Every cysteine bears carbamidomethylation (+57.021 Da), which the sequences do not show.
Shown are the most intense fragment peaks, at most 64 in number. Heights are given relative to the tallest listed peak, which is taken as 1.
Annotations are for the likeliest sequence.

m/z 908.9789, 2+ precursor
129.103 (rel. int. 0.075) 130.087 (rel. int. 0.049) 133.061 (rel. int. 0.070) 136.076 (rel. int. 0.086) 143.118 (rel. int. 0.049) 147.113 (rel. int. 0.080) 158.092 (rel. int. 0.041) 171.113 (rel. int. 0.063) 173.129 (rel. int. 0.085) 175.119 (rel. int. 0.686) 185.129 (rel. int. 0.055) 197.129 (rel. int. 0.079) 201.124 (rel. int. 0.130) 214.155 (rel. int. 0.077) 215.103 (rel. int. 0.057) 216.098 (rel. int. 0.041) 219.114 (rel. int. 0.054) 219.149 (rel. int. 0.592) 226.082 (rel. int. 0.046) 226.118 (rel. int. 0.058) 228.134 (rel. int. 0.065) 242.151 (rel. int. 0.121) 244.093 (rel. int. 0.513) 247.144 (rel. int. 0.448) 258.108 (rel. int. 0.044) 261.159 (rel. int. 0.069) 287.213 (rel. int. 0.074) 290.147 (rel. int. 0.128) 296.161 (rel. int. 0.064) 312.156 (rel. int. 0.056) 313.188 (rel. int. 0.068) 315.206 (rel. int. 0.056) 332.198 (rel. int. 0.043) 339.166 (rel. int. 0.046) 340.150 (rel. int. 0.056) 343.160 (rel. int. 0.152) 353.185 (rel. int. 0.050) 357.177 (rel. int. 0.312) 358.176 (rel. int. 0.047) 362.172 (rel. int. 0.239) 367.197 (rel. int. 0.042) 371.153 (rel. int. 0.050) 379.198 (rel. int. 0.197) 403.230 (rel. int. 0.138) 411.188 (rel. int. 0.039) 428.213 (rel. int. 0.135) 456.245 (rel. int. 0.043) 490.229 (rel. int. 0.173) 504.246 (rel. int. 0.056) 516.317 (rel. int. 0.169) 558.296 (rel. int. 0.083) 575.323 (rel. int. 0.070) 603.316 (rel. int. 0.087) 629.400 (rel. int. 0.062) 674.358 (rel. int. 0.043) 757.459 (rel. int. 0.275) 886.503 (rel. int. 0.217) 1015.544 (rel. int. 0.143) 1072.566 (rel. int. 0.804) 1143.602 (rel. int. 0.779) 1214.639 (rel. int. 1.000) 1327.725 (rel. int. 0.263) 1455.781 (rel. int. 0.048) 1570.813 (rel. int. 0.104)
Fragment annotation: 1214.639 y(12); 1072.566 y(10); 1143.602 y(11); 175.119 y(1); 219.149 a(2); 244.093 int. DQ; 247.144 b(2); 357.177 int. DQL; 757.459 y(7); 1327.725 y(13); 362.172 b(3); 886.503 y(8); 490.229 b(4); 516.317 y(4); 343.160 int. VDQ; 1015.544 y(9); 403.230 y(3); 428.213 int. DQLA; 290.147 y(2); 242.151 int. QL; 1570.813 y(15); 603.316 b(5); 214.155 int. QL-CO; 575.323 a(5); 313.188 int. QLA; 629.400 y(5); 215.103 int. VD; 185.129 int. LA; 1455.781 y(14); 258.108 int. AGE; 674.358 b(6); 456.245 int. VDQL; 158.092 y(1)-NH3; 216.098 int. DQ-CO
Putative peptide: FVDQLAAGEEGAILLDR (prob. 0.99)
PTMs: none; Molecular formula: C80H129N21O27; Theoretical neutral mass: 1815.9367 Da; Taxon: Caenorhabditis elegans; Stretches of unproven order: F1-V2, G11-A12

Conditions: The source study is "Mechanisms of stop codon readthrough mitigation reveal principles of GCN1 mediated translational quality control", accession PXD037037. Species listed for the study: Caenorhabditis elegans and Homo sapiens. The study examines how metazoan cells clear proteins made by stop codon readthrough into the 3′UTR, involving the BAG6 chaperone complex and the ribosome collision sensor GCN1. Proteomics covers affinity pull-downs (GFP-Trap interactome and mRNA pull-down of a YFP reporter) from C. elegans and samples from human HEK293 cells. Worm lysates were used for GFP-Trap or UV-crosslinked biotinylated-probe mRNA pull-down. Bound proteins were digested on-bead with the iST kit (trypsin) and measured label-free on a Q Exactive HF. Proteolytic enzyme: trypsin. Which instrument and fragmentation? Q Exactive HF and HCD.